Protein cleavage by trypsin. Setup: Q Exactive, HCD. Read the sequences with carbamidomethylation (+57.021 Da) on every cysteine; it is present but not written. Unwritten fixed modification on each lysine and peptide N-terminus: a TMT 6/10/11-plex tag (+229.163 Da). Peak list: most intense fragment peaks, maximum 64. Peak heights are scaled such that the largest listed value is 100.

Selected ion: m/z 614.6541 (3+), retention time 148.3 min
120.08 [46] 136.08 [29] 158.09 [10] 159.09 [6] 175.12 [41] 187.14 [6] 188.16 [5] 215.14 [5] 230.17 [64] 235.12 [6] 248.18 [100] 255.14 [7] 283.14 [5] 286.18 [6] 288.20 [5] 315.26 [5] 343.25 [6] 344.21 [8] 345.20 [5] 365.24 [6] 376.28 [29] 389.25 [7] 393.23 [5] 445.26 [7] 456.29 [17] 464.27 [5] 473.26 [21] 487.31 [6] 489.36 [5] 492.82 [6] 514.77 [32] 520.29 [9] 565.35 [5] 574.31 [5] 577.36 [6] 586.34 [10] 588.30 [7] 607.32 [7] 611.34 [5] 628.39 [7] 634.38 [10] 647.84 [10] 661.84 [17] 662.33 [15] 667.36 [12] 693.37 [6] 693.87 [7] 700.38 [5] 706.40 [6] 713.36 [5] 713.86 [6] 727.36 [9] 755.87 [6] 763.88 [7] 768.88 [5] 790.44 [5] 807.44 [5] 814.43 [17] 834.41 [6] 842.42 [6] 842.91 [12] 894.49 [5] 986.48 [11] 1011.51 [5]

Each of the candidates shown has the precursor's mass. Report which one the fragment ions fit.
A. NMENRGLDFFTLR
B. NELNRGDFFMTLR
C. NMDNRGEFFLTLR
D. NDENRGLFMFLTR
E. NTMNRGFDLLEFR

Option B, NELNRGDFFMTLR.

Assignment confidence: 99%
Labelled peaks:
m/z 120.08: immonium F
m/z 158.09: y1-NH3
m/z 175.12: y1
m/z 230.17: cleaved tag
m/z 288.20: y2
m/z 344.21: b1
m/z 389.25: y3
m/z 445.26: a2
m/z 473.26: b2
m/z 514.77: b7++
m/z 520.29: y4
m/z 586.34: b3
m/z 588.30: b8++
m/z 661.84: b9++
m/z 667.36: y5
m/z 700.38: b4
m/z 727.36: b10++
m/z 768.88: b11-H2O++
m/z 814.43: y6
m/z 986.48: y8
m/z 1011.51: b7-NH3